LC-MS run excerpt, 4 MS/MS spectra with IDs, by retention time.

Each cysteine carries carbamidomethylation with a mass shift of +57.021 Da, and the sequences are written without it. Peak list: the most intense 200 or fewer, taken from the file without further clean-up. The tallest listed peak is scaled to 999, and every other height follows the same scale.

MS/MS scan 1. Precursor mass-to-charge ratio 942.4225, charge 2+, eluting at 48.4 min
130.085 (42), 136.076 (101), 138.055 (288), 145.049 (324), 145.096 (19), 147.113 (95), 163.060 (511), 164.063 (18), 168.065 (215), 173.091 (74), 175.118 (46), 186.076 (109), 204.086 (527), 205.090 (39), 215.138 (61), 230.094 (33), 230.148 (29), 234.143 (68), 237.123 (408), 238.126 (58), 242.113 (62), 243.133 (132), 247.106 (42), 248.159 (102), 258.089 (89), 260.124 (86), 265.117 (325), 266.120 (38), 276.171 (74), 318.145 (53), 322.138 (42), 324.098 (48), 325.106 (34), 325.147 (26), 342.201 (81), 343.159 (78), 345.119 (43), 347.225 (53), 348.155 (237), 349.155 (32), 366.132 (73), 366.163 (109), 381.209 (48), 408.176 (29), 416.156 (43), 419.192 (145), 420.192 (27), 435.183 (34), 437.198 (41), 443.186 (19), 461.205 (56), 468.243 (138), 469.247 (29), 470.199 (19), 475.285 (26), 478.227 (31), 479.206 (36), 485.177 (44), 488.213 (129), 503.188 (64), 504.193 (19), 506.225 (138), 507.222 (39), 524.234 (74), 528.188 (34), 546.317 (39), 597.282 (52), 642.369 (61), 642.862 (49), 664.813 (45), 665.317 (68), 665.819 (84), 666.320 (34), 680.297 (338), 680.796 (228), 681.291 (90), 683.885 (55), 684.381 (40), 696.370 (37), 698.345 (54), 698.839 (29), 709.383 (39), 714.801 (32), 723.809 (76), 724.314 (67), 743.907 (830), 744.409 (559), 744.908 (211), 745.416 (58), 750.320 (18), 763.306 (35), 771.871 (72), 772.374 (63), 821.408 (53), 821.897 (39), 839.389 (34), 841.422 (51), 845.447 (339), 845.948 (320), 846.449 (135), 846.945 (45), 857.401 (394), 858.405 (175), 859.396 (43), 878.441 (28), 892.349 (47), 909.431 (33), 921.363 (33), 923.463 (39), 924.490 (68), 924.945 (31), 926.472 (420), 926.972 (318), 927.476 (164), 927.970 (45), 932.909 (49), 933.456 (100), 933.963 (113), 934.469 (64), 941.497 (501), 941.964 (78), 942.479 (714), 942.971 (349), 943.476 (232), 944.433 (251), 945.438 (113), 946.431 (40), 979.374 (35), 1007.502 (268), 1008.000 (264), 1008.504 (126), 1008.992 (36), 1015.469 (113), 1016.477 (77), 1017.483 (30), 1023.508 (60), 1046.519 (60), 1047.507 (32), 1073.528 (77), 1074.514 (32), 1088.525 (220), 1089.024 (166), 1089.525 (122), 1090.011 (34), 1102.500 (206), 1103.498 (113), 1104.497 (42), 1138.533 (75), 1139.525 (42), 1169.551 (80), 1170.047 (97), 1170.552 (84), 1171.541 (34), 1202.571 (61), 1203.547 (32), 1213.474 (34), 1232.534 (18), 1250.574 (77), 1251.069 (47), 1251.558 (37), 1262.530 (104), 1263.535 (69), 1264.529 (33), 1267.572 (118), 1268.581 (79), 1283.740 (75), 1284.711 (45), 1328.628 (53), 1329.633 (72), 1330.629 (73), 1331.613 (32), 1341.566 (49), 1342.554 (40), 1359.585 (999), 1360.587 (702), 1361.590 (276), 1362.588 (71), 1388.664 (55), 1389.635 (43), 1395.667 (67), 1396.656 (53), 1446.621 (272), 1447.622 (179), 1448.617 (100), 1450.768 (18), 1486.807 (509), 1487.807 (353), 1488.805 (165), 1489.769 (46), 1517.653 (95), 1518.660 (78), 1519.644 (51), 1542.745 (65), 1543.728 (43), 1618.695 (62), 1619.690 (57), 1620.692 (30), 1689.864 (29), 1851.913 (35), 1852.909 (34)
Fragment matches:
y1: 147.113
y2: 234.143
y3: 381.209
y4: 468.243
y5: 597.282
y7: 857.401
y8: 944.433
y9: 1015.469
y10: 1102.500
y11: 1262.530
y12: 1359.585
y12²⁺: 680.297
y13: 1446.621
y13²⁺: 723.809
y14: 1517.653
y15: 1618.695
b2: 265.117
b3: 366.163
b4: 437.198
b5: 524.234
y1-NH3: 130.085
y7-H2O: 839.389
y12-H2O: 1341.566
y13-H2O²⁺: 714.801
y14-H2O²⁺: 750.320
b2-H2O: 247.106
b3-H2O: 348.155
b4-H2O: 419.192
b5-H2O: 506.225
b7-H2O: 763.306
b9-H2O: 921.363
a2: 237.123
precursor-H2O²⁺: 932.909
internal TAS-H2O: 242.113
internal TAS: 260.124
internal SFS: 322.138
internal SASP: 343.159
internal SPC: 345.119
internal ASPC: 416.156
internal PCSAS: 503.188
immonium Y: 136.076
a2+i: 238.126
b2+i: 266.120
b3-H2O+i: 349.155
b4-H2O+i: 420.192
y4+i: 469.247
internal PCSAS+i: 504.193
y12²⁺+i: 680.796
y13²⁺+i: 724.314
y7+i: 858.405
y8+i: 945.438
y9+i: 1016.477
y9+2i: 1017.483
y10+i: 1103.498
y10+2i: 1104.497
y11+i: 1263.535
y11+2i: 1264.529
y12+i: 1360.587
y12+2i: 1361.590
y12+3i: 1362.588
y13+i: 1447.622
y13+2i: 1448.617
y14+i: 1518.660
y15+i: 1619.690
y15+2i: 1620.692
ID: TYTASPCSASPYESFSK via the M+1 peak (90%)
Protein: Tetraspanin (100117272, A0A7M7G3B6)

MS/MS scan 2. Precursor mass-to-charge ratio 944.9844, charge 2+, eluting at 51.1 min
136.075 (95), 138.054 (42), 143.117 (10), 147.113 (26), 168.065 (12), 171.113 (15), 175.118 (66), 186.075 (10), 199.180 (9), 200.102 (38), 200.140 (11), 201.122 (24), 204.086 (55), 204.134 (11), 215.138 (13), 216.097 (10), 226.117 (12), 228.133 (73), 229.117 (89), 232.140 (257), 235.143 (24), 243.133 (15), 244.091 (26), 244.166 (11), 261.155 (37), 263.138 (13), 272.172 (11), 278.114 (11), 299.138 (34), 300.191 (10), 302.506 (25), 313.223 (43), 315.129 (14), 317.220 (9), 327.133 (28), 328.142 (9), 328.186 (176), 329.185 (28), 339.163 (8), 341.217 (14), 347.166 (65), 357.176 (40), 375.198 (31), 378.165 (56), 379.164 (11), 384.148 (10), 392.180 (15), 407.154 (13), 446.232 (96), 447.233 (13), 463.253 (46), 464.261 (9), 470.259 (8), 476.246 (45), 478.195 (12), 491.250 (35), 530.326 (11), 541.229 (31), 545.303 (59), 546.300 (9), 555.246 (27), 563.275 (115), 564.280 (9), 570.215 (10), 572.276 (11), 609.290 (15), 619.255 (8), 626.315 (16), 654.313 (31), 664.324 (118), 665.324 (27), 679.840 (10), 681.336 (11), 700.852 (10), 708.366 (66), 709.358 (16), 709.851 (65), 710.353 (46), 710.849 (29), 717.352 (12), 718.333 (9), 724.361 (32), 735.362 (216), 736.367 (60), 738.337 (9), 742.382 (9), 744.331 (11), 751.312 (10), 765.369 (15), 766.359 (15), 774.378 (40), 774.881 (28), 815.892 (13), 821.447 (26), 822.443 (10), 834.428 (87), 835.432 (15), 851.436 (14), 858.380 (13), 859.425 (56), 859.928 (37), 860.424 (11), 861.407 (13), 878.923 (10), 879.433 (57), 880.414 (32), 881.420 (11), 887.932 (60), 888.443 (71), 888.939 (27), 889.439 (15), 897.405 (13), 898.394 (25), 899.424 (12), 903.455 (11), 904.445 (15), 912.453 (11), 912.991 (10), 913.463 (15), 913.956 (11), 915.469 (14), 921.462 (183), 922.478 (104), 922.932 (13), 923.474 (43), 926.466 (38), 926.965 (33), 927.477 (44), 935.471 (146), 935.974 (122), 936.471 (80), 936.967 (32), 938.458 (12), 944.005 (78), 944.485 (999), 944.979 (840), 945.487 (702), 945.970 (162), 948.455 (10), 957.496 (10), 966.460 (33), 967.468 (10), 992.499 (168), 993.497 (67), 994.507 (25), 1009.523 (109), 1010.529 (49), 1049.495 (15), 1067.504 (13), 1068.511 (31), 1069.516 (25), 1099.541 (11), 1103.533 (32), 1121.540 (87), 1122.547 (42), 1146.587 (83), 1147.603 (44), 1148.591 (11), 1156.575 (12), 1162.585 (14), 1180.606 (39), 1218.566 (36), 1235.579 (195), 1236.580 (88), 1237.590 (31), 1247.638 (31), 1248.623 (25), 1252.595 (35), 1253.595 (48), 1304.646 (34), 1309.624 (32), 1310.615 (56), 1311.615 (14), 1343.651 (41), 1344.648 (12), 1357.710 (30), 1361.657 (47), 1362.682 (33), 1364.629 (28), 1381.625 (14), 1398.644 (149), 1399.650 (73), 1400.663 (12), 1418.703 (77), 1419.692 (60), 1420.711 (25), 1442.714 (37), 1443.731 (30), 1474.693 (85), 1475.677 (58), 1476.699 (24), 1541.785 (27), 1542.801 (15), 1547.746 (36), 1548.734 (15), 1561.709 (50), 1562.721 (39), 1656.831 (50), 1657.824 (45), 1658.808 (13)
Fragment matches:
y1: 175.118
y2: 232.140
y3: 347.166
y4: 446.232
y5: 545.303
y6: 708.366
y7: 821.447
y8: 922.478
y9: 1009.523
y10: 1146.587
y11: 1247.638
y12: 1304.646
y13: 1361.657
y13²⁺: 681.336
y14: 1418.703
y14²⁺: 709.851
y15: 1547.746
y15²⁺: 774.378
y17²⁺: 859.425
y18²⁺: 887.932
b2: 171.113
b3: 228.133
b4: 341.217
b5: 470.259
b9: 742.382
b10: 879.433
b11: 966.460
b12: 1067.504
b13: 1180.606
b14: 1343.651
b15: 1442.714
b16: 1541.785
b17: 1656.831
y9-NH3: 992.499
y14-H2O²⁺: 700.852
y15-H2O²⁺: 765.369
y18-H2O²⁺: 878.923
b9-H2O: 724.361
b10-H2O: 861.407
b11-H2O: 948.455
b12-H2O: 1049.495
b13-H2O: 1162.585
a2: 143.117
a3: 200.140
a4: 313.223
a10: 851.436
precursor-H2O²⁺: 935.471
internal GGT: 216.097
internal EGG: 244.091
internal GGLE: 357.176
immonium Y: 136.075
y4+i: 447.233
y14²⁺+i: 710.353
y14²⁺+2i: 710.849
y15²⁺+i: 774.881
y17²⁺+i: 859.928
y17²⁺+2i: 860.424
y8+i: 923.474
precursor-H2O²⁺+i: 935.974
precursor-H2O²⁺+2i: 936.471
precursor-H2O²⁺+3i: 936.967
b11+i: 967.468
y9-NH3+i: 993.497
y9-NH3+2i: 994.507
y9+i: 1010.529
b12+i: 1068.511
b12+2i: 1069.516
b14+i: 1344.648
b16+i: 1542.801
b17+i: 1657.824
ID: IGGLEGGGTHSTLYVVDGR via the M+1 peak (99%)
Protein: N-acetyl-D-glucosamine kinase (100122843, A0A7M7LJR5)

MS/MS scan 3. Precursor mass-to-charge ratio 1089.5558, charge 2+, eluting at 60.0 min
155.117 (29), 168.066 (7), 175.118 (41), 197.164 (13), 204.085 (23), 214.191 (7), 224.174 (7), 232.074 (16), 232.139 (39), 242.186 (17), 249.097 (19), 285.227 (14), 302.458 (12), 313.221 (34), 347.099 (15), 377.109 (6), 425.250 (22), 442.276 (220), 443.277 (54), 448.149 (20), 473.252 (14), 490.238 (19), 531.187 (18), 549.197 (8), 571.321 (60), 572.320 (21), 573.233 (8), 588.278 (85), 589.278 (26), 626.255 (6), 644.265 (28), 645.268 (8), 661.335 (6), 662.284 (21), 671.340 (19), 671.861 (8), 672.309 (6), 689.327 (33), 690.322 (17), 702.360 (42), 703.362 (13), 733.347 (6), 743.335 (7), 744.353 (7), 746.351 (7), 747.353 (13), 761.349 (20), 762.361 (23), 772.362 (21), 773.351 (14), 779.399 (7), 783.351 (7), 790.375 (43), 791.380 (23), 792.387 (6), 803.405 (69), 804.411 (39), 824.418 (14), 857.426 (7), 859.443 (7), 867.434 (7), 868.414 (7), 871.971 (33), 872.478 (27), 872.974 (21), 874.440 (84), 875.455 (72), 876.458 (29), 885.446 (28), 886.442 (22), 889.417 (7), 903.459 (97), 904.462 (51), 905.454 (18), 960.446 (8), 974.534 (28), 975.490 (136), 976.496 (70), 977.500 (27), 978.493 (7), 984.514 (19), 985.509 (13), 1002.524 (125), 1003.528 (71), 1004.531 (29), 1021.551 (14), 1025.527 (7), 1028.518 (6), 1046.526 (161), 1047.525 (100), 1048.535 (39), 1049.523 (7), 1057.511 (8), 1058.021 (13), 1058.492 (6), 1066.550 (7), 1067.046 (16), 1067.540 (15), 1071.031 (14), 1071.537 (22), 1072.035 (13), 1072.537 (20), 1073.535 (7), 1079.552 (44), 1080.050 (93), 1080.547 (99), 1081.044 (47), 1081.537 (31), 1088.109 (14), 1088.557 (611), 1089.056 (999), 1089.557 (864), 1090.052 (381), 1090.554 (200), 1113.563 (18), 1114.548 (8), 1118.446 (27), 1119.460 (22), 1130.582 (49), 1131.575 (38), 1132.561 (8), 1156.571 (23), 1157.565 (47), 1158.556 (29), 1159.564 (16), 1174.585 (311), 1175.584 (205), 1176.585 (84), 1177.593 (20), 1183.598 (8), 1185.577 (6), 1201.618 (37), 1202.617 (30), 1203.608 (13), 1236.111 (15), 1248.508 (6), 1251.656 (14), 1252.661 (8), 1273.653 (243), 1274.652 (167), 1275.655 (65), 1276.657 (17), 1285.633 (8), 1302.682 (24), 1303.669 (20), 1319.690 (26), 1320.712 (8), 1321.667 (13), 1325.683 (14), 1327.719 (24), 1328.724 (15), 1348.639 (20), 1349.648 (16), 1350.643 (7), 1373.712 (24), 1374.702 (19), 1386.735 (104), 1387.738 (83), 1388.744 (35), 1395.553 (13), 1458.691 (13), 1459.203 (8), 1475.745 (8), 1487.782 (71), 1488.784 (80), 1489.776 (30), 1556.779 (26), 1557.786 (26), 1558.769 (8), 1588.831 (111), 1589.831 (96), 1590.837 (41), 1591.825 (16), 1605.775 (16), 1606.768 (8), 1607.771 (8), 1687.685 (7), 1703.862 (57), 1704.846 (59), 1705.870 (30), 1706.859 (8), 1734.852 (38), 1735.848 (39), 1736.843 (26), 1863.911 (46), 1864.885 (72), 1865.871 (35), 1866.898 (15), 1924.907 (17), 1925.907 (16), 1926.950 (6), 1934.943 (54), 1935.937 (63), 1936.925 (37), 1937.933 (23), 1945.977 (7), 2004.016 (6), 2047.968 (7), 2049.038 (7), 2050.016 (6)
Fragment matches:
y1: 175.118
y2: 232.139
y4: 442.276
y5: 571.321
y6: 702.360
y7: 803.405
y8: 874.440
y9: 975.490
y10: 1046.526
y11: 1174.585
y12: 1273.653
y13: 1386.735
y14: 1487.782
y15: 1588.831
y16: 1703.862
y18: 1934.943
b2: 242.186
b3: 313.221
b4: 473.252
b5: 588.278
b6: 689.327
b7: 790.375
b8: 903.459
b9: 1002.524
b10: 1130.582
b11: 1201.618
b13: 1373.712
y4-NH3: 425.250
y10-H2O: 1028.518
y11-H2O: 1156.571
y11-NH3: 1157.565
b2-H2O: 224.174
b7-H2O: 772.362
b7-NH3: 773.351
b8-H2O: 885.446
b9-H2O: 984.514
b10-NH3: 1113.563
b11-H2O: 1183.598
b12-NH3: 1285.633
b18-H2O: 1926.950
a2: 214.191
a3: 285.227
a6: 661.335
a9: 974.534
precursor-H2O²⁺: 1079.552
precursor-NH3²⁺: 1080.050
precursor²⁺: 1088.557
internal AC: 232.074
internal ACD: 347.099
internal CDT: 377.109
internal ACDT: 448.149
y4+i: 443.277
y5+i: 572.320
b5+i: 589.278
y6+i: 703.362
b7+i: 791.380
b7+2i: 792.387
y7+i: 804.411
b8-H2O+i: 886.442
b8+i: 904.462
y9+i: 976.496
y9+2i: 977.500
b9-H2O+i: 985.509
b9+i: 1003.528
b9+2i: 1004.531
y10+i: 1047.525
y10+2i: 1048.535
precursor-NH3²⁺+i: 1080.547
precursor-NH3²⁺+2i: 1081.044
precursor-NH3²⁺+3i: 1081.537
precursor²⁺+i: 1089.056
precursor²⁺+2i: 1089.557
precursor²⁺+3i: 1090.052
y11+i: 1175.584
y11+2i: 1176.585
y11+3i: 1177.593
b11+i: 1202.617
y12+i: 1274.652
y12+2i: 1275.655
y12+3i: 1276.657
y13+i: 1387.738
y13+2i: 1388.744
y14+i: 1488.784
y14+2i: 1489.776
y15+i: 1589.831
y15+2i: 1590.837
y18+i: 1935.937
y18+2i: 1936.925
y18+3i: 1937.933
ID: KIACDTTLVQATATMEPIGR via the M+2 peak (99%)
Protein: Guanine nucleotide-binding protein G(I)/G(S)/G(T) subunit beta-1 (A0A7M7QLJ8)

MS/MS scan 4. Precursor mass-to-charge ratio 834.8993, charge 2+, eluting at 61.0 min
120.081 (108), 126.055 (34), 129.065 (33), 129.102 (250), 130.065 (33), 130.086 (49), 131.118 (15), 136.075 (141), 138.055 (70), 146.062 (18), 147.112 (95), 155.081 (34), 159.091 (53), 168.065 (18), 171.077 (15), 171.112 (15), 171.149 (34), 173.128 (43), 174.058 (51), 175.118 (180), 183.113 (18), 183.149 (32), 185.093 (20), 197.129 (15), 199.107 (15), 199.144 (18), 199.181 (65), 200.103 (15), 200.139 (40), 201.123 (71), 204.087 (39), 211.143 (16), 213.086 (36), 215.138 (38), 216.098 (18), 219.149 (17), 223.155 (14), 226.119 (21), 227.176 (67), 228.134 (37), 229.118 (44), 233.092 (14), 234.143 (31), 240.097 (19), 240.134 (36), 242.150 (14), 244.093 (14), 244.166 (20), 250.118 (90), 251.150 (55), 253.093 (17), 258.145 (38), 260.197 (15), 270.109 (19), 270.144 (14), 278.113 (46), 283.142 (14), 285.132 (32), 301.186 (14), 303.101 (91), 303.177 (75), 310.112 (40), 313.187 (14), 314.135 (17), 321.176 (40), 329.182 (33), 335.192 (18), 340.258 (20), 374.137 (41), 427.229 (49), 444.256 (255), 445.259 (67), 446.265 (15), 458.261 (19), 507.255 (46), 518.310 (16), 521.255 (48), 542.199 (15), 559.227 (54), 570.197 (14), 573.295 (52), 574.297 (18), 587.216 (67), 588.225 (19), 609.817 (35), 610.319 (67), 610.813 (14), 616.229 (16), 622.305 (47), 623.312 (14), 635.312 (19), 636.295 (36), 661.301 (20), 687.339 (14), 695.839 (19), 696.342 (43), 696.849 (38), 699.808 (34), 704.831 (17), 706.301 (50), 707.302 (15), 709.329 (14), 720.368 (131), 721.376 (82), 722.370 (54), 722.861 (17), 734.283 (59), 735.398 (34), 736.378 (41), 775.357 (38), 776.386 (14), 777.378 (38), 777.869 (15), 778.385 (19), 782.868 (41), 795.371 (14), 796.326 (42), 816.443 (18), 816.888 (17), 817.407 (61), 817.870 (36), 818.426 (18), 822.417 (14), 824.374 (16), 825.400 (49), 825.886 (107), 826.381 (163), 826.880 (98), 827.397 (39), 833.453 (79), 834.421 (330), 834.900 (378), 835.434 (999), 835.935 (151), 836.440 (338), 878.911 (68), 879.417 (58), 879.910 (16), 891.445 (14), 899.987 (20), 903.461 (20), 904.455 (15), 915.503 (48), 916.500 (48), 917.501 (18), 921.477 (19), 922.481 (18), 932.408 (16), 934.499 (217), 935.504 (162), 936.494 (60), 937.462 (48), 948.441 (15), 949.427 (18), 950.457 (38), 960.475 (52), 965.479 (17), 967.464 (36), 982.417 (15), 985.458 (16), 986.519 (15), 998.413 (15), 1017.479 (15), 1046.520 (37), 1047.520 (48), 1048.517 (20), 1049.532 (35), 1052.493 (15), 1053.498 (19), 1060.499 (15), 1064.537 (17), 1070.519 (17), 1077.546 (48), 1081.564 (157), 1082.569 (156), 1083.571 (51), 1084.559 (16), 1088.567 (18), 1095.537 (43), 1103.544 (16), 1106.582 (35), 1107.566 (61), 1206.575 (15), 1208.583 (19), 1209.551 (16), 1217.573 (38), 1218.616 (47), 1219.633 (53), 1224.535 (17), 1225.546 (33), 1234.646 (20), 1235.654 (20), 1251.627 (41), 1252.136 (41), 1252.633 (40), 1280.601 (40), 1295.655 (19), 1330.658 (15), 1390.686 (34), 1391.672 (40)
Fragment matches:
y1: 175.118
y4: 444.256
y5: 573.295
y6: 720.368
y8: 934.499
y9: 1081.564
y10: 1218.616
y10²⁺: 609.817
y12: 1390.686
y12²⁺: 695.839
y13²⁺: 777.378
b2: 278.113
b5: 587.216
b6: 734.283
b10: 1224.535
b11²⁺: 661.301
y4-NH3: 427.229
y8-H2O: 916.500
y9-NH3: 1064.537
y12-NH3²⁺: 687.339
b5-NH3: 570.197
a2: 250.118
a5: 559.227
precursor-H2O²⁺: 825.400
precursor-NH3²⁺: 825.886
internal PAT: 270.144
internal GDH: 310.112
immonium F: 120.081
immonium Y: 136.075
y4+i: 445.259
y4+2i: 446.265
y5+i: 574.297
b5+i: 588.225
y10²⁺+i: 610.319
y12²⁺+i: 696.342
y12²⁺+2i: 696.849
y6+i: 721.376
precursor-NH3²⁺+i: 826.381
precursor-NH3²⁺+2i: 826.880
y8-H2O+i: 917.501
y8+i: 935.504
y9+i: 1082.569
y9+2i: 1083.571
b10+i: 1225.546
ID: NYGDHFTIFEPATR via the M+1 peak (99%)
Protein: Isopropylmalate dehydrogenase-like domain-containing protein (100115918, A0A7M7G1W7)

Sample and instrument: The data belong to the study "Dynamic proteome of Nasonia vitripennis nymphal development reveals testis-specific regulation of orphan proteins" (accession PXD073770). The sample comes from Nasonia vitripennis. Proteins were proteolysed with trypsin. The data come from Q Exactive HF.